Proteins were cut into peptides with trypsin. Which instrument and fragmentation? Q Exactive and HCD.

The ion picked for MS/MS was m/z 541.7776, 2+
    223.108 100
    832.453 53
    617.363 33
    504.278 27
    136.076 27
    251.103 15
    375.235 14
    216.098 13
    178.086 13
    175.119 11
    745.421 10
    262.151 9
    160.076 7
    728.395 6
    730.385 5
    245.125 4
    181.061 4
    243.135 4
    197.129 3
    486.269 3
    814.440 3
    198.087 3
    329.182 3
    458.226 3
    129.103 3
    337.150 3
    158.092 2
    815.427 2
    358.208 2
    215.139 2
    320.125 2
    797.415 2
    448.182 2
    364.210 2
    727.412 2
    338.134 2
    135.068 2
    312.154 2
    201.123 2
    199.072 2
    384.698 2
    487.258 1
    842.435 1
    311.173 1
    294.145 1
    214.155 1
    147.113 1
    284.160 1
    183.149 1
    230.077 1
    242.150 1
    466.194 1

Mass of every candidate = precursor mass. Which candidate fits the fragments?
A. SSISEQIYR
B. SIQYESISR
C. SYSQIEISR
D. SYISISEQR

Chosen: C (SYSQIEISR).

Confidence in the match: 0.99
Peak assignments: 136.076 (imm(Y)), 158.092 (y1-NH3), 175.119 (y1), 198.087 (int(SQ-H2O)), 201.123 (int(IS)), 214.155 (int(QI-CO)), 215.139 (int(IE-CO)), 216.098 (int(SQ)), 223.108 (a2), 242.150 (int(QI)), 243.135 (int(IE)), 245.125 (y2-NH3), 251.103 (b2), 262.151 (y2), 311.173 (int(SQI-H2O)), 320.125 (b3-H2O), 329.182 (int(SQI)), 338.134 (b3), 358.208 (y3-NH3), 364.210 (y6-H2O^2), 375.235 (y3), 448.182 (b4-H2O), 458.226 (int(SQIE)), 466.194 (b4), 486.269 (y4-H2O), 504.278 (y4), 617.363 (y5), 727.412 (y6-H2O), 728.395 (y6-NH3), 745.421 (y6), 814.440 (y7-H2O), 815.427 (y7-NH3), 832.453 (y7)